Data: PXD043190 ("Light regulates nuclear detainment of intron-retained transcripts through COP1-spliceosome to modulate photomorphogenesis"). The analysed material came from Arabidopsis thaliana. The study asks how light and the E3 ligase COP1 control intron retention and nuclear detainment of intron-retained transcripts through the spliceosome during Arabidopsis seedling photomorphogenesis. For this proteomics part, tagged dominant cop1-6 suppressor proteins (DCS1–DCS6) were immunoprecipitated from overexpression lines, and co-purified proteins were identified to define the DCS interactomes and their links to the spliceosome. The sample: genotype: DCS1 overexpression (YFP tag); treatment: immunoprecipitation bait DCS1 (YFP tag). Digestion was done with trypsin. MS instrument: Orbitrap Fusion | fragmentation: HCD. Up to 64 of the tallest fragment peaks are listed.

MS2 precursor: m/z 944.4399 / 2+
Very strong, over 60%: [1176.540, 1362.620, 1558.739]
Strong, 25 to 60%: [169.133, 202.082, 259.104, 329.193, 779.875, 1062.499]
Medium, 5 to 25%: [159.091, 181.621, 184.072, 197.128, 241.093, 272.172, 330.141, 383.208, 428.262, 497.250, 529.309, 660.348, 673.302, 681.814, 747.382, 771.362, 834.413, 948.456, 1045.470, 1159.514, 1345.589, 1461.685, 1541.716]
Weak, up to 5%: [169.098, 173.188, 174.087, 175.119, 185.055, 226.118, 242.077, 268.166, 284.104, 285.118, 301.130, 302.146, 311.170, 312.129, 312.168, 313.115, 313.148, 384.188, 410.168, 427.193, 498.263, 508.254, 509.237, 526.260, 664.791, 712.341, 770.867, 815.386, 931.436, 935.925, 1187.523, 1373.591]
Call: NSGAPVWNNNSSMTVGPR (prob. 0.99)
Mass error: -2.2 ppm
Intensity explained: 96%
Order not fixed by the main ion series: N1-S2
Interpreted peaks:
immonium W 159.09
internal-AP 169.10
internal-PV-CO 169.13
a2 174.09
y1 175.12
b2-H2O 184.07
b2-NH3 185.06
internal-PV 197.13
b2 202.08
internal-GAP 226.12
b3-H2O 241.09
b3-NH3 242.08
b3 259.10
internal-APV 268.17
y2 272.17
internal-WN 301.13
a4 302.15
b4-H2O 312.13
y3-NH3 312.17
b4-NH3 313.12
internal-SGAP 313.15
y3 329.19
b4 330.14
internal-PVW 383.21
b5-NH3 410.17
b5 427.19
y4 428.26
internal-PVWN 497.25
b6-H2O 508.25
b6-NH3 509.24
b6 526.26
y5 529.31
y6 660.35
y12-NH3++ 673.30
y12++ 681.81
b7 712.34
y7 747.38
y14-H2O++ 770.87
y14-NH3++ 771.36
y14++ 779.88
y15++ 815.39
y8 834.41
y9-NH3 931.44
parent-NH3++ 935.93
y9 948.46
y10-NH3 1045.47
y10 1062.50
y11-NH3 1159.51
y11 1176.54
y12-NH3 1345.59
y12 1362.62
y13 1461.69
y14-NH3 1541.72
y14 1558.74